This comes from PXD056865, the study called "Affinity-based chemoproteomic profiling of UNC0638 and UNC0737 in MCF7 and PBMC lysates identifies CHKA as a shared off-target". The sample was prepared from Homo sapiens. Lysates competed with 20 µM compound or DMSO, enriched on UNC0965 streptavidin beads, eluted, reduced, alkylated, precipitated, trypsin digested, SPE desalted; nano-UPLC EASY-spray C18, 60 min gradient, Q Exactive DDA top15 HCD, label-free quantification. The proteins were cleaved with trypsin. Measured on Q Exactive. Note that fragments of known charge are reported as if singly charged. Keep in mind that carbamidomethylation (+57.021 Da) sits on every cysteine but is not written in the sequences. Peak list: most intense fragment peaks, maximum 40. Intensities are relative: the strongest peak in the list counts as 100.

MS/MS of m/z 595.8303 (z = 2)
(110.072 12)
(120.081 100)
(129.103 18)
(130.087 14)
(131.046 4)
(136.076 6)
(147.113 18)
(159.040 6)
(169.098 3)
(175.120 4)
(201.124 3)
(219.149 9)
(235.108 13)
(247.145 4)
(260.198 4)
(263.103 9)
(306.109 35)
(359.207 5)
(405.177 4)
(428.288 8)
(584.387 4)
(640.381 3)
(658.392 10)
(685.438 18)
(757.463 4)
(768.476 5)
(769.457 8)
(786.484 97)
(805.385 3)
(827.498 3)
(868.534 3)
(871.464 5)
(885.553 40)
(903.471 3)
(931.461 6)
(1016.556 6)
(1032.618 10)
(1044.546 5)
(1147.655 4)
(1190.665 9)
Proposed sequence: (carb)-DFVTTRPALK - good
Mods: carbamylation on the N-terminus; Calculated monoisotopic mass: 1189.6455 Da; Mass error: +0.4 ppm; Explained intensity: 84%; Cleavages seen: 8 of 9; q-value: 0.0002; From protein: LINE-1 retrotransposable element ORF1 protein (L1RE1, Q9UN81); Position in protein: 305-314
Matched peaks:
(110.072 12) [?]
(120.081 100) [Imm-F]
(129.103 18) [y1-H2O]
(130.087 14) [y1-NH3]
(131.046 4) [a1]
(136.076 6) [?]
(147.113 18) [y1]
(159.040 6) [b1]
(169.098 3) [internal PA]
(175.120 4) [?]
(201.124 3) [internal VT]
(219.149 9) [internal FV-CO]
(235.108 13) [?]
(247.145 4) [internal FV]
(260.198 4) [y2]
(263.103 9) [?]
(306.109 35) [b2]
(359.207 5) [internal TTR]
(405.177 4) [b3]
(428.288 8) [y4]
(584.387 4) [y5]
(640.381 3) [?]
(658.392 10) [?]
(685.438 18) [y6]
(757.463 4) [?]
(768.476 5) [y7-H2O]
(769.457 8) [y7-NH3]
(786.484 97) [y7]
(805.385 3) [?]
(827.498 3) [?]
(868.534 3) [y8-NH3]
(871.464 5) [?]
(885.553 40) [y8]
(903.471 3) [a8]
(931.461 6) [b8]
(1016.556 6) [a9]
(1032.618 10) [y9]
(1044.546 5) [b9]
(1147.655 4) [?]
(1190.665 9) [?]